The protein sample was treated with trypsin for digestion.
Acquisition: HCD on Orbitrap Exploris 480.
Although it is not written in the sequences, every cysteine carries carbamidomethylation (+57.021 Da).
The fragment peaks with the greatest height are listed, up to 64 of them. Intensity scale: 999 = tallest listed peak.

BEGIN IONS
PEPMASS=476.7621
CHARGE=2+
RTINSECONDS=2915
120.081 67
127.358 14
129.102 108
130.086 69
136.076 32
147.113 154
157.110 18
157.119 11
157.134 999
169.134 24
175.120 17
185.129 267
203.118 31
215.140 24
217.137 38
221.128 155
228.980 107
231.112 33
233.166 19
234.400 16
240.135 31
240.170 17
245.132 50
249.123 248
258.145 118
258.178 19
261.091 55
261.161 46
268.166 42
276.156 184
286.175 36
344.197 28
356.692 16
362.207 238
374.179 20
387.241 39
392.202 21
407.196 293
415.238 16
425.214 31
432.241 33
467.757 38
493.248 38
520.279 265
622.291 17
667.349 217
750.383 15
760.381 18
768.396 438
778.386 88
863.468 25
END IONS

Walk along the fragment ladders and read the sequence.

The neutral mass of the precursor (m/z 476.7621, 2+) is 951.510 Da.

y series, C-terminal residue first, counted from water plus a proton (19.018):
y1 147.113: +128.095 = K
y2 276.156: +129.043 = E
y3 407.196: +131.040 = M
y4 520.279: +113.083 = L/I
y5 667.349: +147.070 = F
y6 768.396: +101.047 = T
Delta (MH+ - last y): 184.12 = a mass that would fit A + L/I

Starting from a proton (1.007), the b series reads from the N-terminus:
b2 185.129: +184.122 = a mass that would fit A + L/I
b3 286.175: +101.046 = T

What the steps support is {184.122}TFLMEK; they leave the rest open. I and L are not distinguished.

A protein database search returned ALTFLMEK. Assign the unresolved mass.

- AL: calculated 184.121, observed 184.122
Whole peptide: calculated 951.510 Da, measured 951.510.

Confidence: very strong, 99%
Labelled peaks: imm. F (120.08); y1-18 (129.10); y1-17 (130.09); y1 (147.11); a2 (157.13); b2 (185.13); internal LT (215.14); internal LM-28 (217.14); internal TF-28 (221.13); internal TF-18 (231.11); internal FL-28 (233.17); internal LM (245.13); internal TF (249.12); y2-18 (258.15); internal ME (261.09); internal FL (261.16); b3-18 (268.17); y2 (276.16); b3 (286.18); internal LTF-18 (344.20); internal LTF (362.21); internal FLM (392.20); y3 (407.20); b4-18 (415.24); y7-18^2 (432.24); p-18^2 (467.76); internal TFLM (493.25); y4 (520.28); y5 (667.35); y6-18 (750.38); y6 (768.40); y7-18 (863.47)